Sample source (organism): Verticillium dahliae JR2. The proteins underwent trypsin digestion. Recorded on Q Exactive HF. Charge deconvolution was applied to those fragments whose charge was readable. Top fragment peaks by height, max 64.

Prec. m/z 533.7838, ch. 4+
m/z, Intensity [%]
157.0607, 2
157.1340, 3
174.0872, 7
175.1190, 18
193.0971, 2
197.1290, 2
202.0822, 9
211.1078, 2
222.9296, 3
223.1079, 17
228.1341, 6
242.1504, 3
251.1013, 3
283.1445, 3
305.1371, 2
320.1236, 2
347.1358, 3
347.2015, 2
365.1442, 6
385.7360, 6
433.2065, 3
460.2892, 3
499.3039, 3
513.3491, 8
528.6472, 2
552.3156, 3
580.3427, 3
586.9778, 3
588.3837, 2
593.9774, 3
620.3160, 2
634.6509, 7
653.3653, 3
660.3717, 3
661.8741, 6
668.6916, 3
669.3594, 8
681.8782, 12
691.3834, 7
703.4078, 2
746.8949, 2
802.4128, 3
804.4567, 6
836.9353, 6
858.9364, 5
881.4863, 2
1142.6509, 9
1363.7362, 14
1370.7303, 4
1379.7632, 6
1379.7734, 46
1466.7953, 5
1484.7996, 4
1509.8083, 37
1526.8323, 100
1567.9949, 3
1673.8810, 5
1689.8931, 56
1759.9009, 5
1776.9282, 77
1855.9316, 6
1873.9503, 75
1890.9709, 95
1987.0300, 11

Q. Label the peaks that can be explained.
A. int(NS-CO) at 174.09, y1 at 175.12, int(NS) at 202.08, int(SY-CO) at 223.11, int(IN) at 228.13, b3 at 242.15, int(SY) at 251.10, int(NSY-H2O) at 347.14, int(NSY) at 365.14, y4 at 513.35, y10++ at 580.34, y11-NH3++ at 653.37, y11++ at 661.87, y17+++ at 668.69, y12-NH3++ at 681.88, y14-NH3++ at 836.94, y10-NH3 at 1142.65, y12 at 1379.76, y13-NH3 at 1509.81, y13 at 1526.83, y14 at 1689.89, y15-NH3 at 1759.90, y15 at 1776.93, y16-NH3 at 1873.95, y16 at 1890.97, y17-NH3 at 1987.03

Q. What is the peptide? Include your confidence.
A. GAINSYFGYGGYGRRPLKR
Confidence in the match: confident
Competing matches: none close

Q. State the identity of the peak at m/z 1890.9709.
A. The peak at m/z 1890.9709 is y16: the last 16 residues (NSYFGYGGYGRRPLKR), charge 1+.

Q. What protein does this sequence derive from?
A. Dihydrodipicolinate synthase (BJF96_g6072, A0A2J8C0U8), residues 284 to 302.